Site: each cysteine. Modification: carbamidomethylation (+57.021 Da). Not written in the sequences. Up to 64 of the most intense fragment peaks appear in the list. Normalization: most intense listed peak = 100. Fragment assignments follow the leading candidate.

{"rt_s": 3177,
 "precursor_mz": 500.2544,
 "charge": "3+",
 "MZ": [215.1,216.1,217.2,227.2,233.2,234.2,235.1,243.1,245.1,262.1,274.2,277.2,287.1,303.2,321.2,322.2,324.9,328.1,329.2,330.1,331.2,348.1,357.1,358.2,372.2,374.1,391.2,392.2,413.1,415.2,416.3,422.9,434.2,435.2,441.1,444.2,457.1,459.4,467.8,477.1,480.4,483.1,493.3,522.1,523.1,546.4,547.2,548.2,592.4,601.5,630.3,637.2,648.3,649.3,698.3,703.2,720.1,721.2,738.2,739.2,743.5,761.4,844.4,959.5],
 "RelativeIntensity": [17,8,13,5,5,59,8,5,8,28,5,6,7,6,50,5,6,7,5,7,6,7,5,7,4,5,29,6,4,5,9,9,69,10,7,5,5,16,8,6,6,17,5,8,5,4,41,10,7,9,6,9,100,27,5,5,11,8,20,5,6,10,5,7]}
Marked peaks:
234.2 y2 +SK
321.2 y3 +S
434.2 y4 +L
547.2 y5 +L
274.2 y5 2+
648.3 y6 +T
761.4 y7 +L
262.1 b2 +NF
391.2 b3 +E
522.1 b4 +M
637.2 b5 +D
738.2 b6 +T
416.3 y4-H2O
630.3 y6-H2O
422.9 y8-H2O 2+
959.5 y9-H2O
720.1 b6-H2O
392.2 b3 iso1
435.2 y4 iso1
548.2 y5 iso1
649.3 y6 iso1
739.2 b6 iso1
Putative peptide: NFEMDTLTLLSSK - 0.99
Mods: none | Chemical formula: C65H107N15O23S | Mass error: +1.9 ppm | Share of listed intensity explained: 65% | Cleavages seen: 10 of 12 | Measured neutral mass: 1497.741 Da | Residues the ladder does not order: N1-F2, S12-K13

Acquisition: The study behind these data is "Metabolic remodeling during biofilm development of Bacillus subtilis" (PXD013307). Derived from Bacillus subtilis subsp. subtilis NCIB 3610 = ATCC 6051 = DSM 10. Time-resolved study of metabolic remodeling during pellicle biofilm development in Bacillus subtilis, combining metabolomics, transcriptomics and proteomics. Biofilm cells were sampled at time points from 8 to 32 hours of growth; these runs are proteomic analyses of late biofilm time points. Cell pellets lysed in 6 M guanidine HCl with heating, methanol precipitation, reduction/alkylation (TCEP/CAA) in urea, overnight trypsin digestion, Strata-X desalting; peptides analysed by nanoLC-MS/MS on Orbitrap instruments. Conditions of this sample: strain: NCIB 3610; material: pellicle biofilm cells; time: 28 h. Proteins were proteolysed with trypsin. Fragmentation | HCD. Fragment tolerance: 0.5 m/z.